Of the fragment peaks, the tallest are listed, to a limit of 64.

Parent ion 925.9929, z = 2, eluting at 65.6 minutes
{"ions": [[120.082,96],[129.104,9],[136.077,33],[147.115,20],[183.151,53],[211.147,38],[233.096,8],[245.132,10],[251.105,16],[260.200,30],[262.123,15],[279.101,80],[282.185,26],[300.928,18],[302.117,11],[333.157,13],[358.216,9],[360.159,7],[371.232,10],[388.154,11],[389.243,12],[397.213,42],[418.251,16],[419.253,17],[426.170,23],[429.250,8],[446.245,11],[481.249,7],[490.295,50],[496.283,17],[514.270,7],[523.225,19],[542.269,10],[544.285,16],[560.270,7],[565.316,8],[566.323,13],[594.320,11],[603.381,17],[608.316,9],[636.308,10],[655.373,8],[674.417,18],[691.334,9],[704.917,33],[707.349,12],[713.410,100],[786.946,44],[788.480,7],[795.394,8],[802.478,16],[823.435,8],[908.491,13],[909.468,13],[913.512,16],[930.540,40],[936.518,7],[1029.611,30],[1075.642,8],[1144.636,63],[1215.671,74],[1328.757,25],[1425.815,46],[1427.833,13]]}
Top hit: YDFPLADVQQAITELK
How sure: almost certain
Next best: none
PTMs: none
Error: +13.5 ppm
Matched intensity: 77%
Bonds covered: 14 of 15
Order not shown by the fragments: Y1-D2
Fragment matches: 713.410 y13^2 | 120.082 immonium F | 279.101 b2 | 1215.671 y11 | 1144.636 y10 | 183.151 internal-PL-CO | 490.295 y4 | 1425.815 y13 | 786.946 y14^2 | 397.213 internal-PLAD | 930.540 y8 | 211.147 internal-PL | 136.077 immonium Y | 260.200 y2 | 1029.611 y9 | 282.185 internal-PLA | 1328.757 y12 | 426.170 b3 | 147.115 y1 | 523.225 b4 | 674.417 y6 | 603.381 y5 | 496.283 internal-PLADV | 802.478 y7 | 913.512 y8-NH3 | 251.105 a2 | 389.243 y3 | 707.349 b6 | 245.132 internal-FP | 371.232 y3-H2O | 636.308 b5 | 358.216 internal-FPL | 129.104 y1-H2O | 608.316 a5 | 360.159 internal-DFP

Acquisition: Sample conditions: material: bacterial cells; medium: meat simulation medium; time: exponential growth phase. The protein sample was treated with trypsin for digestion. Fragmentation: HCD; instrument: Q Exactive HF-X.